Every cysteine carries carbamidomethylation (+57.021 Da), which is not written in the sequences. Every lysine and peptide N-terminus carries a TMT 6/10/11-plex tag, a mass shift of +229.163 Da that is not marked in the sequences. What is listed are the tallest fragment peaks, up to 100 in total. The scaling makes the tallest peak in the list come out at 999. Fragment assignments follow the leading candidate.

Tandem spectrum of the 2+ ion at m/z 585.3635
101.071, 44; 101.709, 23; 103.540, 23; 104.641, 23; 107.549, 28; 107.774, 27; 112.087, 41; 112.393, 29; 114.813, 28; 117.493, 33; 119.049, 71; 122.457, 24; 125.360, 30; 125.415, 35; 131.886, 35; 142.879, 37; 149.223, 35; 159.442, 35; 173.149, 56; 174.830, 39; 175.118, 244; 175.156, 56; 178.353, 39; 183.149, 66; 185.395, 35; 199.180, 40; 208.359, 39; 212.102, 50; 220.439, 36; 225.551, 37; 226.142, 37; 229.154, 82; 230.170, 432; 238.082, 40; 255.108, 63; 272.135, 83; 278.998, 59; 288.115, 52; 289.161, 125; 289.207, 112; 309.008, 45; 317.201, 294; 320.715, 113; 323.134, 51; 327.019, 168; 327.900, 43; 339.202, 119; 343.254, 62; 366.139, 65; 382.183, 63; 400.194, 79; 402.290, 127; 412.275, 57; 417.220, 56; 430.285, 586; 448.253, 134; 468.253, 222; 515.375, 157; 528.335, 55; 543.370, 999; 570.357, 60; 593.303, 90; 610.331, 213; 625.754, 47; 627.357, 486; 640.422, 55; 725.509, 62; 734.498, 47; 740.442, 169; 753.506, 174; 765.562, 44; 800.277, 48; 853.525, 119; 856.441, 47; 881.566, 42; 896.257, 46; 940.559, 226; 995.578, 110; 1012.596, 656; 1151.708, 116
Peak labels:
175.118 → y1
289.161 → y2
417.220 → y3
627.357 → y5
740.442 → y6
853.525 → y7
317.201 → b1
430.285 → b2
543.370 → b3
640.422 → b4
753.506 → b5
881.566 → b6
272.135 → y2-NH3
400.194 → y3-NH3
610.331 → y5-NH3
412.275 → b2-H2O
289.207 → a1
402.290 → a2
515.375 → a3
725.509 → a5
339.202 → int. PLQ
101.071 → immonium Q
112.087 → immonium R-NH3
230.170 → cleaved tag
Match: SLLPLQNR [0.99]
Formula: C49[13C]4H93N14[15N]O14 | Theoretical neutral mass: 1168.7131 Da | Share of listed intensity explained: 56% | Bonds covered: 7 of 7 | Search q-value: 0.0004 | Source protein: A-kinase anchor protein 9 (Akap9, Q70FJ1) | Protein positions: 3732-3739 | Organism: Mus musculus

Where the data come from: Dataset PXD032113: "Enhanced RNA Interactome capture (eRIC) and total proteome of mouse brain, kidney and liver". The sample was taken from Mus musculus. Experimental condition: strain: C57BL/6J; genotype: wild type. Proteolysis: trypsin. Mass spectrometer used: Orbitrap Fusion Lumos.